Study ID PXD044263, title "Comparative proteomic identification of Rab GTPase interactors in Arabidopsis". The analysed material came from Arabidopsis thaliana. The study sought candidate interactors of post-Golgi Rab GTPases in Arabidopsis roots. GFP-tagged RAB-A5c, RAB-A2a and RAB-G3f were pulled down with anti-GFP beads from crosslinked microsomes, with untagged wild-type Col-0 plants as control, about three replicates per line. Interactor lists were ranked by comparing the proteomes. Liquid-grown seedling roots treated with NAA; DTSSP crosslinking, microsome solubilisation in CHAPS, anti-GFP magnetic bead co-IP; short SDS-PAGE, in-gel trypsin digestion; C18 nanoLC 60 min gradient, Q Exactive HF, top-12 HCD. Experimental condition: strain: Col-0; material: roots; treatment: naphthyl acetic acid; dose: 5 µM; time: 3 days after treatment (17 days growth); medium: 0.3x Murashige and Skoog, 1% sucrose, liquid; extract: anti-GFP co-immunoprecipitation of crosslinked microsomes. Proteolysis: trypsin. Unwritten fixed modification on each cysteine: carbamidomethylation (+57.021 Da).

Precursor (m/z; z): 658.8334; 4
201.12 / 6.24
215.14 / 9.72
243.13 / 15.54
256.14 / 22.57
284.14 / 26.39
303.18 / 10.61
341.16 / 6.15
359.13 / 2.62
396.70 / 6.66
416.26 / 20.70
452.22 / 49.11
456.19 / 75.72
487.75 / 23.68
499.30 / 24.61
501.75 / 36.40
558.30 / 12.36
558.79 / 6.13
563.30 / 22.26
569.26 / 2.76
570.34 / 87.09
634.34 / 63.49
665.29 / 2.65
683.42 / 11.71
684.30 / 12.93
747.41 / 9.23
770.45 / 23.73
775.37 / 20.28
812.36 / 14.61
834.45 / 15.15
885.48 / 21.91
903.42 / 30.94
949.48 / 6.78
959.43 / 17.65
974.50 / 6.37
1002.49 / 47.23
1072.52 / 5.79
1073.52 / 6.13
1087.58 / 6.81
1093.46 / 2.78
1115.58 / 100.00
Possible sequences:
#1 LGLCHGHQVIPWGDLDSLAM[Oxidation]LQR (confident, 99%)
Mods: oxidation on M20
Chemical formula: C115H182N34O33S2
Monoisotopic mass: 2631.3050 Da
Precursor error: -0.2 ppm
Bonds covered: 10 of 22
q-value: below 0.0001
Precursor neutral mass: 2631.304 Da
Residues whose order the peaks leave open: L1-H7, P11-L15, S17-L18, Q22-R23
What each peak is: 303.18 -> y2, 416.26 -> y3, 563.30 -> y4, 634.34 -> y5, 834.45 -> y7, 949.48 -> y8, 775.37 -> b7, 903.42 -> b8, 452.22 -> b8²⁺, 1002.49 -> b9, 501.75 -> b9²⁺, 1115.58 -> b10, 558.30 -> b10²⁺, 499.30 -> y4-CH4SO, 570.34 -> y5-CH4SO, 683.42 -> y6-CH4SO, 770.45 -> y7-CH4SO, 885.48 -> y8-CH4SO, 974.50 -> a9, 1087.58 -> a10, 201.12 -> SL internal, 256.14 -> PW-CO internal, 284.14 -> PW internal, 341.16 -> PWG internal, 456.19 -> PWGD internal, 684.30 -> PWGDLD internal